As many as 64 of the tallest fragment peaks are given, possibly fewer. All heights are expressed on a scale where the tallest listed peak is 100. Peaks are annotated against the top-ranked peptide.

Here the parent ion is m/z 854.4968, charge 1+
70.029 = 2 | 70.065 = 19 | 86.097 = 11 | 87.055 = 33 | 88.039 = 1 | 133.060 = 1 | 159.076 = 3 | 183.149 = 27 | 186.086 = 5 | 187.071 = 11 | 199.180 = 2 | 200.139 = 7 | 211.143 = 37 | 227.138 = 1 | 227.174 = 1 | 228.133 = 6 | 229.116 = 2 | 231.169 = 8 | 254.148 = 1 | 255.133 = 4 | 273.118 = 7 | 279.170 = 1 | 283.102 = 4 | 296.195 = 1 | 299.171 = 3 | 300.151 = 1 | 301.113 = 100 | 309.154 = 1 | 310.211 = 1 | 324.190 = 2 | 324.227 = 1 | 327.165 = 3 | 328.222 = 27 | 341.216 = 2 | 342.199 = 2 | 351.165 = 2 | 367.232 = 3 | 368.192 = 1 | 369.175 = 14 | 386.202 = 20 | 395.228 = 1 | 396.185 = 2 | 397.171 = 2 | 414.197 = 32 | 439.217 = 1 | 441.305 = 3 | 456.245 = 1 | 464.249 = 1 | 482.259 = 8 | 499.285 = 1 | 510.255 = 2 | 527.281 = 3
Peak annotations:
y2: 231.169
y3: 328.222
y4: 441.305
b2: 187.071
b3: 301.113
b4: 414.197
b5: 527.281
y3-H2O: 310.211
b4-H2O: 396.185
b4-NH3: 397.171
b5-NH3: 510.255
a1: 88.039
a2: 159.076
a3: 273.118
a4: 386.202
a5: 499.285
int(LP-CO): 183.149
int(AN): 186.086
int(LL-CO): 199.180
int(NL-CO): 200.139
int(LP): 211.143
int(LL): 227.174
int(NL): 228.133
int(ANL): 299.171
int(LLP): 324.227
int(NLL): 341.216
P immonium: 70.065
L/I immonium: 86.097
N immonium: 87.055
ID: DANLLPLV, 0.99
Formula: C39H67N9O12 | Calculated monoisotopic mass: 853.4909 Da | Precursor error: -1.6 ppm | Cleavages seen: 5 of 7 | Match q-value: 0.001 | From protein: TELO2-interacting protein 1 homolog (TTI1, O43156) | Position in protein: 727-734 | Organism: Homo sapiens | Precursor neutral mass: 853.490 Da | Order taken from the database: D1-A2, L7-V8

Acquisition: Organism: Homo sapiens. Experimental condition: material: kidney tumour tissue; clinical group: renal cell carcinoma; extract: HLA class I immunopeptides (W6/32 immunoprecipitation); fraction: 7. Enzyme: none (no digestion step). Instrument used: Q Exactive HF.